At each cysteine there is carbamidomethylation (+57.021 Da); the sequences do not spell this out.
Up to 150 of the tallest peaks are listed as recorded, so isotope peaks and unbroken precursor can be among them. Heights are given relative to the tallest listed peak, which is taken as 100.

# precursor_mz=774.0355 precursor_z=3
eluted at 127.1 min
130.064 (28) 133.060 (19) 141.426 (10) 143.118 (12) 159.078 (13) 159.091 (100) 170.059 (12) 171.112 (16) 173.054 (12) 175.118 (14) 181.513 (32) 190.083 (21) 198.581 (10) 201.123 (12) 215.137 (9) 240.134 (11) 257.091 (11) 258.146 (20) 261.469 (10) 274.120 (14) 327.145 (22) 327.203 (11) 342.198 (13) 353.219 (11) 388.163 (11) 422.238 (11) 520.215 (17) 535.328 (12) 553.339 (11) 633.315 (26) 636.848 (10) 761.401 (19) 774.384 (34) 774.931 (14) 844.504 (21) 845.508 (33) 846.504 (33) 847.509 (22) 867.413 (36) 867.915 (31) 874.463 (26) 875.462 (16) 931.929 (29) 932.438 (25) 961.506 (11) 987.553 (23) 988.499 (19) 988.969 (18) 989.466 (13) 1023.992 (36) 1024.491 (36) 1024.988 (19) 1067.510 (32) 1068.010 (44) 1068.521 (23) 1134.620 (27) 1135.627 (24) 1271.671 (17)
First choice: WSALESEDMHFILQTLEDR [almost certain]
Modifications: none; Monoisotopic mass: 2319.0841 Da; Error: +0.2 ppm; Intensity explained: 53%; Species: Homo sapiens; Measured neutral mass: 2319.085 Da; Order taken from the database: A3-L4, S6-M9, L13-Q14, T15-D18
Peak identities:
m/z 175.118: y1 +R
m/z 633.315: y5
m/z 874.463: y7 +LQ
m/z 987.553: y8 +I
m/z 1134.620: y9 +F
m/z 1271.671: y10 +H
m/z 867.413: y14^2
m/z 931.929: y15^2 +E
m/z 1023.992: y17^2 +AL
m/z 1067.510: y18^2 +S
m/z 274.120: b2 +WS
m/z 327.145: b3-H2O
m/z 159.078: int SA
m/z 215.137: int TL
m/z 159.091: immonium W
m/z 867.915: y14^2 iso1
m/z 875.462: y7 iso1
m/z 932.438: y15^2 iso1
m/z 1024.491: y17^2 iso1
m/z 1024.988: y17^2 iso2
m/z 1068.010: y18^2 iso1
m/z 1068.521: y18^2 iso2
m/z 1135.627: y9 iso1

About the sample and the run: Organism: Homo sapiens. The sample: strain: HEK293T; material: cells; genotype: overexpression of FLAG-tagged LARS; extract: anti-FLAG affinity purification, in-gel digest of LARS band. Enzymatic digestion was performed using trypsin. The data come from Orbitrap Eclipse.